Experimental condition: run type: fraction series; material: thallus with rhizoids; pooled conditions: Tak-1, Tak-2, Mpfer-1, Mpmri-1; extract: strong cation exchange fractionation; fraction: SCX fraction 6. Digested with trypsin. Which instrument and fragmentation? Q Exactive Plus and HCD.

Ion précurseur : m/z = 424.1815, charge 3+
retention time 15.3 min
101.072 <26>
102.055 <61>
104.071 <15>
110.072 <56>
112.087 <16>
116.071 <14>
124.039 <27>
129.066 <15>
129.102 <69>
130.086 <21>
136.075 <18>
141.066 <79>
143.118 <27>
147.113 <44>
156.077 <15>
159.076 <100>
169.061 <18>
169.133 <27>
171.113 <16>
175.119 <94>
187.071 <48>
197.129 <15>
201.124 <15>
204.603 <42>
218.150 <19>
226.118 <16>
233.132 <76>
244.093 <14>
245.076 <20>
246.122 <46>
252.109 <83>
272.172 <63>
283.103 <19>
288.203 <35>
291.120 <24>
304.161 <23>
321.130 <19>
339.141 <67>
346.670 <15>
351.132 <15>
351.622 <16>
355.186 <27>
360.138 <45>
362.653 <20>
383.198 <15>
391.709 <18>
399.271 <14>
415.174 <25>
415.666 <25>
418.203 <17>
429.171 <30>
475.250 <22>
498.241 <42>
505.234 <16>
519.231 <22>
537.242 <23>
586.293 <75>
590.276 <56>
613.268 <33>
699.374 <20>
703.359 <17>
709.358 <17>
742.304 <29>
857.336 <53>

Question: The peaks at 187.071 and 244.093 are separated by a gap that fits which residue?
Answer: The gap equals 57.022 and corresponds to glycine (G), which has a residue mass of 57.021.

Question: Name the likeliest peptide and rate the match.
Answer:
1) GEGGLDEDGHER - near certain

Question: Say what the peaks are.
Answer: 159.076 [a2]; 175.119 [y1]; 102.055 [imm(E)]; 110.072 [imm(H)]; 857.336 [y7]; 187.071 [b2]; 498.241 [y4]; 613.268 [y5]; 429.171 [y7^2]; 742.304 [y6]; 304.161 [y2]; 362.653 [y6-18^2]; 283.103 [b4-18]; 169.061 [b2-18]; 112.087 [imm(R-17)]; 244.093 [b3]

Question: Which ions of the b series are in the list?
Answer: b2 and b3.

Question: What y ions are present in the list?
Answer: y1, y2, y4, y5, y6 and y7.